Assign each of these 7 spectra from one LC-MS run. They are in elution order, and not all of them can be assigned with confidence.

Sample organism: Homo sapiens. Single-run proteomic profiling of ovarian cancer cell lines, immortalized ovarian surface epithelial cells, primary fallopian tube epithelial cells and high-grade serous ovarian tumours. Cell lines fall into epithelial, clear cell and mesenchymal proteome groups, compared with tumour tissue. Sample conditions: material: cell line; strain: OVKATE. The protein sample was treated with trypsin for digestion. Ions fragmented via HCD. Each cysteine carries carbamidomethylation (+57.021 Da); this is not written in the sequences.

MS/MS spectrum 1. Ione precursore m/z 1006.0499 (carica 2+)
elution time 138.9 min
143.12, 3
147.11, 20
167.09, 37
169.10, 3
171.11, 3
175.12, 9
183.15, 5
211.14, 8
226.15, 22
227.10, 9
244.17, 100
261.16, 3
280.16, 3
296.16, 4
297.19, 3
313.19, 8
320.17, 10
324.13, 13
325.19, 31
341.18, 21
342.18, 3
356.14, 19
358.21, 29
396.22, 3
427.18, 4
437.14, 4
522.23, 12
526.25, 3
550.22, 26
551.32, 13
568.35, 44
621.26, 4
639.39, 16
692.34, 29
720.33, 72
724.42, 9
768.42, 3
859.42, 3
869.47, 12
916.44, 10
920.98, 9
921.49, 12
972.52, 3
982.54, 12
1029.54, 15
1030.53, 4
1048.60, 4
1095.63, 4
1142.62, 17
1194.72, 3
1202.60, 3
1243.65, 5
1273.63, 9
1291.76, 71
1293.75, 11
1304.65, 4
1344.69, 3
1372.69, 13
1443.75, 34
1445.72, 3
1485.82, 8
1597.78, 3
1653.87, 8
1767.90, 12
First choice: (carb)-VAPEEHPILLTEAPLNPK
Estimated probability: 0.99
Mass error: +3.3 ppm
Bond coverage: 9 of 17
Precursor neutral mass: 2010.085 Da
Matched peaks: 244.17 (y2); 568.35 (y5); 1443.75 (b13); 325.19 (internal-PLN); 358.21 (y3); 226.15 (y2-H2O); 341.18 (y3-NH3); 147.11 (y1); 356.14 (internal-PEE); 1142.62 (b10); 639.39 (y6); 1029.54 (b9); 551.32 (y5-NH3); 1372.69 (b12); 1767.90 (b16); 869.47 (y8); 982.54 (y9); 916.44 (b8); 227.10 (internal-PE); 1653.87 (b15); 211.14 (internal-PI); 183.15 (internal-PI-CO); 1243.65 (b11); 1095.63 (y10); 427.18 (internal-APEE); 396.22 (internal-APLN); 768.42 (y7); 169.10 (internal-AP)

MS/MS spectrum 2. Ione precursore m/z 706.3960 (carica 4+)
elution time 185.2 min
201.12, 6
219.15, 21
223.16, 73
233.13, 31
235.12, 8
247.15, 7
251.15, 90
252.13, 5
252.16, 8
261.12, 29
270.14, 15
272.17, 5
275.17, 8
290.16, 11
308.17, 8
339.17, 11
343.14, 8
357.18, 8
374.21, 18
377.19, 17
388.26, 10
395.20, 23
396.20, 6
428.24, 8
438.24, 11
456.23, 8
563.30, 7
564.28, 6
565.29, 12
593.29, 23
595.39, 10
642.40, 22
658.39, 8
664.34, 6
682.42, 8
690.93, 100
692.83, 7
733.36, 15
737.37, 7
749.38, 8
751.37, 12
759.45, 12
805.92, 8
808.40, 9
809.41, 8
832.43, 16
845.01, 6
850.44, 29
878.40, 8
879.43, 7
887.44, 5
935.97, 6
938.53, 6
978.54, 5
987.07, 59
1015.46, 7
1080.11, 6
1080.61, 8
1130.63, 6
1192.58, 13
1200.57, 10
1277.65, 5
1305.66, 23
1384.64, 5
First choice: HLGSPATSVPGMGLHPPGPPLARPILPR
Estimated probability: 0.99
Mass error: +0.4 ppm
Bond coverage: 15 of 27
Precursor neutral mass: 2821.555 Da
Matched peaks: 690.93 (y13++); 251.15 (b2); 223.16 (a2); 987.07 (y19++); 850.44 (b9); 1305.66 (b14); 395.20 (b4); 593.29 (internal-PGMGLH); 642.40 (y12++); 377.19 (b4-H2O); 832.43 (b9-H2O); 270.14 (internal-PAT); 733.36 (b8-H2O); 1192.58 (b13); 759.45 (y14++); 565.29 (b18+++); 751.37 (b8); 290.16 (b3-H2O); 595.39 (y5); 1080.61 (y21++ 13C); 682.42 (y13-NH3++); 308.17 (b3); 658.39 (y19+++); 357.18 (internal-SPAT); 235.12 (internal-HP); 343.14 (internal-PGMG); 563.30 (b6); 938.53 (y18++); 1130.63 (y22++); 664.34 (b7); 1080.11 (y21++); 252.13 (internal-PPG); 978.54 (y19-NH3++); 272.17 (y2)

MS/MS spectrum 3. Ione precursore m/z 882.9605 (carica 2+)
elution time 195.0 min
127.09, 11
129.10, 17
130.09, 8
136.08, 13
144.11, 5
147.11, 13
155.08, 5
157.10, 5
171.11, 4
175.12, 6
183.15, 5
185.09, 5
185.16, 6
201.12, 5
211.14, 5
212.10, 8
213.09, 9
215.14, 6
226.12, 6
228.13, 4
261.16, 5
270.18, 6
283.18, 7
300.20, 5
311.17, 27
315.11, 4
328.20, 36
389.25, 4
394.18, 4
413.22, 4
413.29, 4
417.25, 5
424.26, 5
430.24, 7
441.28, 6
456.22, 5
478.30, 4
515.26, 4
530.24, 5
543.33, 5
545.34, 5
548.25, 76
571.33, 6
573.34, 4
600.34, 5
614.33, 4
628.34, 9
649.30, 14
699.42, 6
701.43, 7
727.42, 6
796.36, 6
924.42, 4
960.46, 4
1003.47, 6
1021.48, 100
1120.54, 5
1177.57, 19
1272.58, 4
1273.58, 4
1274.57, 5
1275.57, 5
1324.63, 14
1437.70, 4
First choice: (carb)-KGVLFGVPGAFTPGCSK
Estimated probability: 0.99
Mass error: +2.0 ppm
Bond coverage: 11 of 16
Precursor neutral mass: 1763.906 Da
Matched peaks: 1021.48 (y10); 548.25 (y5); 328.20 (b3); 311.17 (b3-NH3); 1177.57 (y12); 129.10 (y1-H2O); 1324.63 (y13); 649.30 (y6); 147.11 (y1); 127.09 (internal-PG-CO); 628.34 (b6-NH3); 130.09 (y1-NH3); 212.10 (b2-NH3); 1003.47 (y10-H2O); 441.28 (b4); 571.33 (b5-NH3); 270.18 (internal-GVL); 796.36 (y7); 226.12 (internal-PGA); 155.08 (internal-PG); 530.24 (y5-H2O); 261.16 (internal-LF); 424.26 (b4-NH3); 144.11 (a1); 1120.54 (y11); 417.25 (internal-GVLF); 157.10 (internal-GV); 300.20 (a3); 924.42 (y9); 394.18 (y3); 315.11 (internal-PGC); 413.29 (a4)

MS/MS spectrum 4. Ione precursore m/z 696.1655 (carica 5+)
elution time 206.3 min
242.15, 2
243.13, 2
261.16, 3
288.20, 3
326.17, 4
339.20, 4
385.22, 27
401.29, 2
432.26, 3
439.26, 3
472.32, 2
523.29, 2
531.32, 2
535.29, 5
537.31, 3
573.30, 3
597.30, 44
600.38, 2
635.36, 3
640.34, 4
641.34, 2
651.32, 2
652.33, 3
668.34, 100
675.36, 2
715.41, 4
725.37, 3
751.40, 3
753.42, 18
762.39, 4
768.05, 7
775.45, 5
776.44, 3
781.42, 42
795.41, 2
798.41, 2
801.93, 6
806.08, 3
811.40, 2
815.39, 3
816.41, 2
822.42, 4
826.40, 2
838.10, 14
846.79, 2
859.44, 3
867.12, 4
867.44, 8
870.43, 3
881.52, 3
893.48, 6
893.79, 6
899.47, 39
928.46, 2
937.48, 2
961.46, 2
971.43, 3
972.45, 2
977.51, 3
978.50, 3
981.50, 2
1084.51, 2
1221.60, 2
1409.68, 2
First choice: RLDPDAIPSPIQVIEDDRNNRGTEPFVTGVR
Estimated probability: 0.90
Mass error: +3.0 ppm
Bond coverage: 13 of 30
Precursor neutral mass: 3475.791 Da
Matched peaks: 668.34 (b6); 597.30 (b5); 781.42 (b7); 899.47 (y24+++); 385.22 (b3); 753.42 (a7); 838.10 (y22+++); 768.05 (y20+++); 801.93 (y14++); 775.45 (y7); 867.12 (y23+++); 640.34 (a6); 339.20 (internal-PIQ); 326.17 (internal-LDP); 432.26 (y4); 573.30 (y15+++); 859.44 (y15++); 725.37 (y19+++); 242.15 (internal-IQ); 531.32 (y5); 523.29 (internal-PSPIQ); 243.13 (internal-IE)

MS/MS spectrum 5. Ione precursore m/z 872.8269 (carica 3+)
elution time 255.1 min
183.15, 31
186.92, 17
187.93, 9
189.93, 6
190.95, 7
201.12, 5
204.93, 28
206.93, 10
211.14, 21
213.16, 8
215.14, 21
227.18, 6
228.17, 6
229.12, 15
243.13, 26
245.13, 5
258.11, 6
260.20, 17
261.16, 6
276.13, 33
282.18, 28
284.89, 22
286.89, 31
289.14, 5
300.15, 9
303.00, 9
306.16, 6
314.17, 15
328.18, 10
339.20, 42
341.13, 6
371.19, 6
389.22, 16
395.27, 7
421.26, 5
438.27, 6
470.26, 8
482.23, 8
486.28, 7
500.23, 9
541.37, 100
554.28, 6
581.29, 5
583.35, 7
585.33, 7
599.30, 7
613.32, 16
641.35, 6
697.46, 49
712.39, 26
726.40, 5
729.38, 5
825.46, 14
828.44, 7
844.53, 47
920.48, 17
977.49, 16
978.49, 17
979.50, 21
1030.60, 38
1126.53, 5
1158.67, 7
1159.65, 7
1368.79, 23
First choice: LEAADLVIFQFPLQWFGVPAILK isolated at M+1
Estimated probability: 0.90
Bond coverage: 13 of 22
Precursor neutral mass: 2615.459 Da (M+1 peak)
Matched peaks: 541.37 (y5); 697.46 (y7); 844.53 (y8); 339.20 (internal-PLQ); 1030.60 (y9); 276.13 (internal-FQ); 183.15 (internal-PL-CO); 282.18 (internal-PAI); 712.39 (b7); 243.13 (b2); 1368.79 (y12); 215.14 (a2); 211.14 (internal-PL); 260.20 (y2); 613.32 (b6); 389.22 (internal-IFQ); 314.17 (b3); 229.12 (internal-DL); 825.46 (b8); 328.18 (internal-DLV); 300.15 (internal-ADL); 500.23 (b5); 482.23 (b5-H2O); 213.16 (internal-LV); 395.27 (internal-PAIL); 1158.67 (y10); 371.19 (internal-AADL); 258.11 (internal-AAD); 227.18 (internal-IL); 261.16 (internal-IF); 245.13 (internal-FP); 201.12 (internal-DL-CO)

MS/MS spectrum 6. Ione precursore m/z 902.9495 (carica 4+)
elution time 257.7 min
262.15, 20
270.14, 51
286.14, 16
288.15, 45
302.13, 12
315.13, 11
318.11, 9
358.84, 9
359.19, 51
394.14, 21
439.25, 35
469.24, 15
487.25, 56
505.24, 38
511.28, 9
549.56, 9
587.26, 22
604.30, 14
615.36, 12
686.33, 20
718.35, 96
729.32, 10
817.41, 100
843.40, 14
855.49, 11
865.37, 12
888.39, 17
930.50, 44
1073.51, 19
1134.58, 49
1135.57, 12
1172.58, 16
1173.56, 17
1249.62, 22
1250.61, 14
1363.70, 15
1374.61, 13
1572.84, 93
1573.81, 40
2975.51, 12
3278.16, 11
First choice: SSLAQPQMMVVSDVADMFVPLLDGFLVNVNESR
Estimated probability: 0.90
Mass error: -1.0 ppm
Bond coverage: 15 of 32
Precursor neutral mass: 3607.769 Da
Matched peaks: 817.41 (y7); 718.35 (y6); 1572.84 (y14); 487.25 (b5); 359.19 (b4); 270.14 (b3-H2O); 1134.58 (y10); 288.15 (b3); 930.50 (y8); 505.24 (y4); 439.25 (internal-PLLD); 1249.62 (y11); 587.26 (internal-PQMMV); 394.14 (internal-DMF); 262.15 (y2); 1073.51 (b10); 1172.58 (b11); 286.14 (internal-DVA); 469.24 (b5-H2O); 843.40 (b8); 604.30 (y5); 302.13 (internal-VSD)

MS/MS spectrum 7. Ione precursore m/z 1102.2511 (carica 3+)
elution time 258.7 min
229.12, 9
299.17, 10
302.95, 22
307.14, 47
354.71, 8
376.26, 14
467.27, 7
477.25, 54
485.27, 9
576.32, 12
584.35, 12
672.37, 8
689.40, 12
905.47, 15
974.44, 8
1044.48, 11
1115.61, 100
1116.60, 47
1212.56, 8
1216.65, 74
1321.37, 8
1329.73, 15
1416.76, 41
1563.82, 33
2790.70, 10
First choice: LDVENSSEVAVSVLNALFSITPLSELVGLCK isolated at M+1
Estimated probability: 0.75
Close rivals: LDVENSSEVAVSVLN(deam)ALFSITPLSELVGLCK [0.15]
Precursor neutral mass: 3303.731 Da (M+1 peak)
Matched peaks, assuming the first: 1115.61 (y10); 1216.65 (y11); 477.25 (y4); 307.14 (y2); 1416.76 (y13); 1563.82 (y14); 1329.73 (y12); 905.47 (y8); 576.32 (y5); 689.40 (y6); 1044.48 (b10); 299.17 (internal-LNA); 229.12 (b2); 672.37 (y6-NH3); 1212.56 (b12-H2O)